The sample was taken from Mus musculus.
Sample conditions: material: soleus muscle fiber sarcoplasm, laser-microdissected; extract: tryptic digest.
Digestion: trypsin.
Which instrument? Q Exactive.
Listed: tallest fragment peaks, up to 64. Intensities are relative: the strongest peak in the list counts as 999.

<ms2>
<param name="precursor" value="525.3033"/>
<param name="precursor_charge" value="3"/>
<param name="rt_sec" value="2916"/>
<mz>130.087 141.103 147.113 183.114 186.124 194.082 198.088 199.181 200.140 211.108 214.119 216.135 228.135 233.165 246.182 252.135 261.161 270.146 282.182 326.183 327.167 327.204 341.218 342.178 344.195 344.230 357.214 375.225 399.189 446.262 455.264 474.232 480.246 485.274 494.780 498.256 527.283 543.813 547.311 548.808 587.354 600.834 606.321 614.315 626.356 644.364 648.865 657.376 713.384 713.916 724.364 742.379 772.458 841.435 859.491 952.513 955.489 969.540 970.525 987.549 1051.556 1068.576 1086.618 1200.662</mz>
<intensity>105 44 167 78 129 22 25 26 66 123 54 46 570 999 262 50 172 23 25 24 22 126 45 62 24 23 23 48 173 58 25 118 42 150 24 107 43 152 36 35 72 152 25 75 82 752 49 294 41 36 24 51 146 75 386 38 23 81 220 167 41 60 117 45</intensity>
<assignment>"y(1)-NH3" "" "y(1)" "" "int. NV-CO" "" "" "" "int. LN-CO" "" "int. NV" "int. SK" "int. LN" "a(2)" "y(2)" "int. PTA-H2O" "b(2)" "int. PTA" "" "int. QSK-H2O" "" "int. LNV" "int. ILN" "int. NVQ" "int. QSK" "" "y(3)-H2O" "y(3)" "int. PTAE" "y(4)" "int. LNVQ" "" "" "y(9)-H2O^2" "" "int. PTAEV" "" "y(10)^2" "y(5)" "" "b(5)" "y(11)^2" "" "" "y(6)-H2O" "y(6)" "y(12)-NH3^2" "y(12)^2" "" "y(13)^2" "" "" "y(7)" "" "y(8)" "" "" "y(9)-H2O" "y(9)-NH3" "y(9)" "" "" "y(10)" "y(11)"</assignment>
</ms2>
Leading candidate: FILNVQSKPTAEVK
How sure: 0.99
Theoretical neutral mass: 1572.8875 Da
Mass error: +0.3 ppm
Intensity explained: 85%
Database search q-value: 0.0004
From protein: Titin (Ttn, A2ASS6)
Organism: Mus musculus
Stretches of unproven order: none